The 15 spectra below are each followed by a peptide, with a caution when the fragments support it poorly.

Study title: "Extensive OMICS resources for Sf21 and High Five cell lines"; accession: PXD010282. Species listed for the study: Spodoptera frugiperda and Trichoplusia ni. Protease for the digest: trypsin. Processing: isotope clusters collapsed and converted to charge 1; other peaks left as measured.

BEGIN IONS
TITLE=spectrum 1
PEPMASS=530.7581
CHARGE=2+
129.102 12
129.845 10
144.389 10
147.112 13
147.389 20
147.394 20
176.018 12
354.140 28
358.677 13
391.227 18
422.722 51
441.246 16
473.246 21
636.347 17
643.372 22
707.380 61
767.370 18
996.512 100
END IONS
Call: DTHATVAAM(+15.99)K [almost certain, 99%]
Mods: oxidation on M9 | Error: -0.2 ppm
Matched peaks: 707.380: y7; 422.722: y8++; 354.140: b3; 473.246: y9++; 767.370: b8; 636.347: y6; 441.246: y9-CH4SO++; 147.112: y1; 129.102: y1-H2O

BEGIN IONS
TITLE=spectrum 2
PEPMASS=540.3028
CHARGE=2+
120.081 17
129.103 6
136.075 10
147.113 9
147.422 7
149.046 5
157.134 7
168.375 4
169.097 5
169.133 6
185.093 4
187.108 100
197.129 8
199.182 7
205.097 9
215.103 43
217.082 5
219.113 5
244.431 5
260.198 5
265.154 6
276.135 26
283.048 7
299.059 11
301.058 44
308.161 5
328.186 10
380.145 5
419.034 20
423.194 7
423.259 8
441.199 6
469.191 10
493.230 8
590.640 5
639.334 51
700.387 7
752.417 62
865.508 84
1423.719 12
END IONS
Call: DVLLSEYIK [almost certain, 99%]
Mods: none | Error: +0.0 ppm
Matched peaks: 187.108: a2; 865.508: y7; 752.417: y6; 639.334: y5; 215.103: b2; 328.186: b3; 136.075: immonium Y; 147.113: y1; 423.259: y3; 493.230: int(LSEY); 129.103: y1-H2O; 217.082: int(SE); 380.145: int(SEY); 260.198: y2

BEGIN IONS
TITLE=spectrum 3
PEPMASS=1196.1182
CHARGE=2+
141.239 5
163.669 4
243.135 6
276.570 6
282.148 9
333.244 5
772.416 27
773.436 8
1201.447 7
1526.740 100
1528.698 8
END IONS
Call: ELPLPTTIPQDDDLAPTAAGIDK [about even, 60%]
Matched peaks: 1526.740: y15; 772.416: y8; 243.135: b2

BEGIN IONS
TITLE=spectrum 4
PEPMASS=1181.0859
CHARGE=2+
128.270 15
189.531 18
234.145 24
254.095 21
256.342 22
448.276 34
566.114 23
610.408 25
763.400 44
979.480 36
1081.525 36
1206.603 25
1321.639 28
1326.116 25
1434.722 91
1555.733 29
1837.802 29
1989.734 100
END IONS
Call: VTPASGSNNVLDNITDWETLSK [highly likely, 90%]
Mods: none | Error: +3.2 ppm
Matched peaks: 1434.722: y12; 763.400: y6; 979.480: y8; 448.276: y4; 1321.639: y11; 1206.603: y10; 234.145: y2

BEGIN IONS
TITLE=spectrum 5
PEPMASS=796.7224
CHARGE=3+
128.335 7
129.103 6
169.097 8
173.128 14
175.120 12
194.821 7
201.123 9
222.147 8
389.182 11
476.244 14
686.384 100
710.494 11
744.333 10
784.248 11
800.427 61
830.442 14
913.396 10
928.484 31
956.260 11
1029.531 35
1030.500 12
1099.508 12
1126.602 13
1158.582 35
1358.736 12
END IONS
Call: GPSGTVDTESVSLETQNPLTAER [highly likely, 90%]
Mods: none | Error: +0.1 ppm
Matched peaks: 686.384: y6; 800.427: y7; 1158.582: y10; 1029.531: y9; 928.484: y8; 476.244: y4; 173.128: int(TV-CO); 175.120: y1; 913.396: b10-H2O; 201.123: int(TV)

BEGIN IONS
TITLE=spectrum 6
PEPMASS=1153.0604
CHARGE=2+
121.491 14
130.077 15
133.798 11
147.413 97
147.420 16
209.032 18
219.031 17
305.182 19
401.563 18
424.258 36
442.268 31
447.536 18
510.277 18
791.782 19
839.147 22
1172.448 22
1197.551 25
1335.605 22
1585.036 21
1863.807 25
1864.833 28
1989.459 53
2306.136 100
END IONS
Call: GLATVIESEAHFQTEMANAGTK [about even, 60%]
Matched peaks: 424.258: b5-H2O; 442.268: b5; 1197.551: y11; 305.182: y3

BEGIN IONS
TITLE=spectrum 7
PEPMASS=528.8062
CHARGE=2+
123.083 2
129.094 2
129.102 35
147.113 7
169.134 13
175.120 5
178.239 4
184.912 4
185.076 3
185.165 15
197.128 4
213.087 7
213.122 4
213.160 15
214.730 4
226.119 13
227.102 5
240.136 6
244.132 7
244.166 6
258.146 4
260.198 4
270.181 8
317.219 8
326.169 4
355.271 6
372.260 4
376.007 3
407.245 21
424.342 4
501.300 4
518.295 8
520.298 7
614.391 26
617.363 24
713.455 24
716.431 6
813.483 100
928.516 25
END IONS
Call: KDPVVEITR [highly likely, 95%] or KDPVVELTR [less likely, 5%]
Mods: none | Error: +0.3 ppm
Matched peaks (top candidate): 813.483: y7; 928.516: y8; 617.363: y5; 407.245: y7++; 226.119: b2-H2O; 169.134: int(PV-CO); 518.295: y4; 244.132: b2; 213.087: int(DP); 520.298: prec-NH3++; 716.431: y6; 175.120: y1; 227.102: b2-NH3; 326.169: b6-NH3++; 197.128: int(PV)

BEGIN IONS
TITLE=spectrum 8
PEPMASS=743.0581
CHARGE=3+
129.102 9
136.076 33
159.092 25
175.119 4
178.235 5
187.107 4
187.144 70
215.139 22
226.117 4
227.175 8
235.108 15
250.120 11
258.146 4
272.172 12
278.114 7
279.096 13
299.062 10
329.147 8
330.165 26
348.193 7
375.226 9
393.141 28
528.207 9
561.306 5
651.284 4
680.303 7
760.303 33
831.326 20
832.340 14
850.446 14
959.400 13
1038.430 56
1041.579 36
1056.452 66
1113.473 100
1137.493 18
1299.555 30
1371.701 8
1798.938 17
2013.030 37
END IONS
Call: TLDVVNDVSDKPIGNVWVEK [highly likely, 90%]
Mods: none | Error: -0.3 ppm
Matched peaks: 187.144: a2; 2013.030: y18; 1041.579: y9; 330.165: b3; 159.092: immonium W; 215.139: b2; 1798.938: y16; 850.446: y15++; 129.102: y1-H2O; 375.226: y3; 329.147: int(VND); 561.306: y4; 258.146: y2-H2O

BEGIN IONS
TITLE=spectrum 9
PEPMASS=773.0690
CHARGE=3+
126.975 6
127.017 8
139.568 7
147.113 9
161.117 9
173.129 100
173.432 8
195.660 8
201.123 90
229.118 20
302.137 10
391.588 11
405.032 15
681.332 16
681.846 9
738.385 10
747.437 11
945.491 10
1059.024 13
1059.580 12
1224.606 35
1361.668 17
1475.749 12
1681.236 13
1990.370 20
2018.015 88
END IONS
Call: SLVESVDLLHAYDQAIESVTK [highly likely, 90%]
Mods: none | Error: +0.1 ppm
Matched peaks: 173.129: a2; 201.123: b2; 2018.015: y18; 1224.606: y11; 229.118: int(VE); 1361.668: y12; 681.332: y12++; 1059.024: y19++; 747.437: y7; 302.137: int(SVD); 147.113: y1

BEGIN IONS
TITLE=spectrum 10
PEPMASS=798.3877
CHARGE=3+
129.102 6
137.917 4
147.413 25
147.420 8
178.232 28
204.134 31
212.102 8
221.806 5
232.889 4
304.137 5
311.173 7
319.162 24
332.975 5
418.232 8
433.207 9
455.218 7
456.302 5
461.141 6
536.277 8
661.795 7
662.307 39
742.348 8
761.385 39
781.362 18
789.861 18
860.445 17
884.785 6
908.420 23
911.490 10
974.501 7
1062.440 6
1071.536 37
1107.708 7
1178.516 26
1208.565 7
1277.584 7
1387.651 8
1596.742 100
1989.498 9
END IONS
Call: LTSHSPGNNVSNNPNVVTQGNDK [highly likely, 90%]
Mods: none | Error: +1.9 ppm
Matched peaks: 761.385: y7; 662.307: y6; 1071.536: y10; 908.420: b9; 860.445: y8; 433.207: y4; 536.277: y10++; 1208.565: b12; 974.501: y9; 311.173: int(PNV); 129.102: y1-H2O

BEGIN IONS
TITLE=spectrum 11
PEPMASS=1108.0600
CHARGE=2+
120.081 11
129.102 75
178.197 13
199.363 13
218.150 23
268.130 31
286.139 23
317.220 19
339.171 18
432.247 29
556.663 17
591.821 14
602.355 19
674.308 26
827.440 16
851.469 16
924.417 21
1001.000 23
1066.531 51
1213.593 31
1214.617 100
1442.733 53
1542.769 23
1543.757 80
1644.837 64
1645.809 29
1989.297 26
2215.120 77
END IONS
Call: SKPSTATTDIFTDFTGLDVAK [highly likely, 90%]
Mods: none | Error: -0.1 ppm
Matched peaks: 2215.120: prec; 129.102: y1-H2O; 1066.531: y10; 1213.593: y11; 268.130: int(PST-H2O); 432.247: y4; 286.139: int(PST); 1542.769: y14; 218.150: y2; 602.355: y6; 317.220: y3; 120.081: immonium F

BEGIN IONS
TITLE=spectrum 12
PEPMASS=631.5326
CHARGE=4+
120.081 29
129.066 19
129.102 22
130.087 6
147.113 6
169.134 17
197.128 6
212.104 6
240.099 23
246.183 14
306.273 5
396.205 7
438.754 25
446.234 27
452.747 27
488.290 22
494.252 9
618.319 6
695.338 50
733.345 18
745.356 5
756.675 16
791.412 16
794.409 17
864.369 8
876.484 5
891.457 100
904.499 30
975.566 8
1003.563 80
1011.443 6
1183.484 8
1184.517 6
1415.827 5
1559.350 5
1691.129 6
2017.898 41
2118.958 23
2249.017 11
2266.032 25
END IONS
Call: EQFTGYRDTNKDGFMDENEVK [almost certain, 99%]
Mods: none | Error: -0.3 ppm
Matched peaks: 2017.898: y17; 120.081: immonium F; 2266.032: y19; 2118.958: y18; 240.099: b2-H2O; 129.102: y1-H2O; 733.345: y6; 246.183: y2; 2249.017: y19-NH3; 1183.484: y10; 864.369: y7; 1011.443: y8; 147.113: y1; 618.319: y5; 130.087: y1-NH3

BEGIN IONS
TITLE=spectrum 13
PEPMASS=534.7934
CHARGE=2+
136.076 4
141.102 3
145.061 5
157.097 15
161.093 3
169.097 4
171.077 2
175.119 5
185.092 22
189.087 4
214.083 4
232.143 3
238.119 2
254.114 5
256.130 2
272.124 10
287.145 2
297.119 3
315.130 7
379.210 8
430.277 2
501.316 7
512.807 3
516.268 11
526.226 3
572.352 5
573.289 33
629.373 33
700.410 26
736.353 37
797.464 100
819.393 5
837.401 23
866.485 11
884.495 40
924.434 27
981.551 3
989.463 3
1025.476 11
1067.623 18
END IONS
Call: SPSPAGAAALAR [almost certain, 99%]
Mods: none | Error: -0.1 ppm
Matched peaks: 797.464: y9; 884.495: y10; 629.373: y7; 700.410: y8; 185.092: b2; 157.097: a2; 866.485: y10-H2O; 272.124: b3; 501.316: y5; 254.114: b3-H2O; 175.119: y1; 572.352: y6; 169.097: int(PA); 981.551: y11; 141.102: int(PA-CO); 238.119: int(SPA-H2O); 256.130: int(SPA); 430.277: y4

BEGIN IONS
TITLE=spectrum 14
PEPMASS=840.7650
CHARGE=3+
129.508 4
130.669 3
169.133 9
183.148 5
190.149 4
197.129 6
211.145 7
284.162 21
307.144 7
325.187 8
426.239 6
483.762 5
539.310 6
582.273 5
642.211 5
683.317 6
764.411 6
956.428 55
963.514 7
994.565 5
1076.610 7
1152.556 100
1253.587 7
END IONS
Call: TSLPLNTLELNATPVSWTQFC(+57.02)K [highly likely, 90%]
Mods: carbamidomethylation on C21 | Error: +0.1 ppm
Matched peaks: 1152.556: y9; 956.428: y7; 284.162: b3-H2O; 169.133: int(PV-CO); 325.187: int(PLN); 1253.587: y10; 307.144: y2; 211.145: int(LP); 683.317: y5; 197.129: int(PV); 582.273: y4; 183.148: int(LP-CO)

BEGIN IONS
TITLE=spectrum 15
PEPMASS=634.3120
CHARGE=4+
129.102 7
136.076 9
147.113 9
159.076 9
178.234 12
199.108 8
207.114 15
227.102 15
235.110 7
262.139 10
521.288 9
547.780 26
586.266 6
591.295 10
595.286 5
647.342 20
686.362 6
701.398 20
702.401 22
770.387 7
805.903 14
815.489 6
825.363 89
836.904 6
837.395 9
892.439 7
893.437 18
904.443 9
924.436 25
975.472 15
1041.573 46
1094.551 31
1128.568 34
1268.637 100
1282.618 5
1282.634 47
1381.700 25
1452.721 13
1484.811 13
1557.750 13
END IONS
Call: KYETSTDVASAVTSPEHEQVIDK [highly likely, 90%]
Mods: none | Error: +0.2 ppm
Matched peaks: 825.363: b7; 1282.634: y11; 1094.551: y9; 547.780: y9++; 924.436: b8; 1381.700: y12; 227.102: int(PE); 805.903: y15++; 1452.721: y13; 262.139: y2; 591.295: y10++; 136.076: immonium Y; 147.113: y1; 159.076: int(AS); 904.443: y17-NH3++; 199.108: int(PE-CO); 770.387: y14++; 129.102: y1-H2O